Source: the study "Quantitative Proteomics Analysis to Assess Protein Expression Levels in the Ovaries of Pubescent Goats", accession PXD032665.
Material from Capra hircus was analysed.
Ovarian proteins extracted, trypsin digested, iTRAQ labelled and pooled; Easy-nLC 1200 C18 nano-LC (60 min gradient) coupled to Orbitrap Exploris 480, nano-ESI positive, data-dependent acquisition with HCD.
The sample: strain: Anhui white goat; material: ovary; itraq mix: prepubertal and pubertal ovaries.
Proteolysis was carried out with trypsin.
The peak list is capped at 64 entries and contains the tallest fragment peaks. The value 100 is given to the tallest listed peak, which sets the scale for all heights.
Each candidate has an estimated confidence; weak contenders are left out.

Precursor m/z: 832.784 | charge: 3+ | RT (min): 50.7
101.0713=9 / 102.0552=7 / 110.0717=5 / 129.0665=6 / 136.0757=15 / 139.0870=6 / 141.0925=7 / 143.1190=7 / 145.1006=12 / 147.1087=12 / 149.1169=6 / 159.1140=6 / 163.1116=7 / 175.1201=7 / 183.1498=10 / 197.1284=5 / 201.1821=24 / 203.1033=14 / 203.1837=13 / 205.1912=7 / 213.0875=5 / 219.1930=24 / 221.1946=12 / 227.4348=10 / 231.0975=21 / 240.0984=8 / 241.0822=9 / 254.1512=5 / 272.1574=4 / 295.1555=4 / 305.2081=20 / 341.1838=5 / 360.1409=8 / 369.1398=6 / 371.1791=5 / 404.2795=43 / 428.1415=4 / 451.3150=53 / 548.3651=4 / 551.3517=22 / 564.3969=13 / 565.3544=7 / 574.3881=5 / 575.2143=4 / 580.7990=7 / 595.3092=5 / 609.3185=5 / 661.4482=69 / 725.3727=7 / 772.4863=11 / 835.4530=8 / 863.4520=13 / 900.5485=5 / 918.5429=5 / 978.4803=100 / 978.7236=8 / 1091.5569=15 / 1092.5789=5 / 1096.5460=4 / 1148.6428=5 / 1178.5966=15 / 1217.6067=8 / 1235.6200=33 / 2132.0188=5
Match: [iTRAQ8plex]-VFSN[Ammonia-loss]GADLSGITEEQPLK[iTRAQ8plex] (likely)
Observed mass: 2495.330 Da
Ion assignments: b7+ = 978.4803 | y3+ = 661.4482 | y1+ = 451.3150 | b1+ = 404.2795 | b10+ = 1235.6200 | b2+ = 551.3517 | int. TE = 231.0975 | b9+ = 1178.5966 | b8+ = 1091.5569 | int. TE-CO = 203.1033 | y2+ = 564.3969 | b6+ = 863.4520 | y4-NH3+ = 772.4863 | immonium Q = 101.0713 | b10-H2O+ = 1217.6067 | a6+ = 835.4530 | int. TEE = 360.1409 | immonium E = 102.0552 | int. GA = 129.0665 | y5+ = 918.5429 | y7+ = 1148.6428 | int. GIT-H2O = 254.1512 | int. TE-H2O = 213.0875 | y5-H2O+ = 900.5485 | int. GIT = 272.1574